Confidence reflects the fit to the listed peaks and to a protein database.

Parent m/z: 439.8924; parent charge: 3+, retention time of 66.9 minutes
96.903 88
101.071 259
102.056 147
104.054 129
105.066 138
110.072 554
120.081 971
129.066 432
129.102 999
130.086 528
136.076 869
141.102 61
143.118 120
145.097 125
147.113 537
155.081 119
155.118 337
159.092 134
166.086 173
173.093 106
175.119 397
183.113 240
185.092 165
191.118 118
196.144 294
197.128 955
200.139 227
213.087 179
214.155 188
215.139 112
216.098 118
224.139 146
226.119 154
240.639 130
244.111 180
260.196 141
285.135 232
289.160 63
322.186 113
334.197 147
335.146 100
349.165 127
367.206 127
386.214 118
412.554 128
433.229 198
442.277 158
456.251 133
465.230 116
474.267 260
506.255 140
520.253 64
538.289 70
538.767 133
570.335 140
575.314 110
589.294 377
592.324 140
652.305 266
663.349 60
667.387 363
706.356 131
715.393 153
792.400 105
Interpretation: QIFHEQQM[Oxidation]LK, probability 99%
Formula: C58H92N16O17S
Calculated monoisotopic mass: 1316.6547 Da
Mass error: +0.5 ppm
Intensity explained: 35%
Bond coverage: 6 of 9
Protein match: Phycobilisome rod-core linker polypeptide CpcG (NIES30_02950, A0A1U7JB82)
Neutral mass: 1316.655 Da
Peaks accounted for: 129.102 y1-18; 120.081 Imm-F; 110.072 Imm-H; 147.113 y1; 130.086 y1-17; 101.071 a1; 433.229 y7-64^2; 214.155 a2; 102.056 Imm-E; 224.139 b2-18; 260.196 y2; 538.767 y8^2; 104.054 Imm-M; 465.230 y7^2; 792.400 y6; 663.349 y5

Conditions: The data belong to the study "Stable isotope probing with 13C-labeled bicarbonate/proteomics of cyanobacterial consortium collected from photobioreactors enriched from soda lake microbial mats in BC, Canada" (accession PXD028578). The sample material stems from Phormidium sp. OSCR. Sample conditions: material: cell pellet; treatment: 13C-bicarbonate (2% 13C); setting: stirred photobioreactor, 16:8 h light:dark. For digestion, trypsin was used. The measurements used Q Exactive as the mass spectrometer and HCD for fragmentation.